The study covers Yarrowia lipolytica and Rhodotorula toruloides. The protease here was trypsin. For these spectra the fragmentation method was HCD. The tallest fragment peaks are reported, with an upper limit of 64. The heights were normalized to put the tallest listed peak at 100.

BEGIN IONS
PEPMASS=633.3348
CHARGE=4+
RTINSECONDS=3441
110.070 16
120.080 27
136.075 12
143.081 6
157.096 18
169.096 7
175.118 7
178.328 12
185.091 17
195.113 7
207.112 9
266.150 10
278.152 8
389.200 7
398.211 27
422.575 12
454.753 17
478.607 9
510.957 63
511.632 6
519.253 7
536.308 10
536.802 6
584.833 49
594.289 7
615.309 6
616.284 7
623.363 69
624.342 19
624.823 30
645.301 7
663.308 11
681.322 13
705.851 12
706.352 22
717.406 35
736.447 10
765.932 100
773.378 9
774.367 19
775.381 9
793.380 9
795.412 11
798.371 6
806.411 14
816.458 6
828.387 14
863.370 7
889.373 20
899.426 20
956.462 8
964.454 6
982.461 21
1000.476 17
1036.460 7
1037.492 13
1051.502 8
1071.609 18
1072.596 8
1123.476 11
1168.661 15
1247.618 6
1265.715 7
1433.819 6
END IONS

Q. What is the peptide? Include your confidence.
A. SPPSPAGSFATPPAPPPTHLPTHLR
Conf.: 98%

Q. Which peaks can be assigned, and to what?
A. imm(H) = 110.070, imm(F) = 120.080, a2+ = 157.096, int. PA = 169.096, y1+ = 175.118, b2+ = 185.091, int. PP = 195.113, int. PPA = 266.150, y11+++ = 422.575, y13+++ = 478.607, y14+++ = 510.957, b6-H2O+ = 519.253, y9++ = 536.308, y10++ = 584.833, b7+ = 594.289, y5+ = 623.363, b8-H2O+ = 663.308, b8+ = 681.322, y13++ = 717.406, y6+ = 736.447, y14++ = 765.932, y15++ = 816.458, b9+ = 828.387, b10+ = 899.426, b11-H2O+ = 982.461, b11+ = 1000.476, y9+ = 1071.609, y10+ = 1168.661, b14-H2O+ = 1247.618, y11+ = 1265.715

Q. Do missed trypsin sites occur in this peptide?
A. There are none.

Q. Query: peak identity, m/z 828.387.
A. For m/z 828.387, the assignment is b9+: the first 9 residues (SPPSPAGSF), charge 1+.

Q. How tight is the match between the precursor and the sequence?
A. Theoretical m/z 633.3355; mass error -1.1 ppm.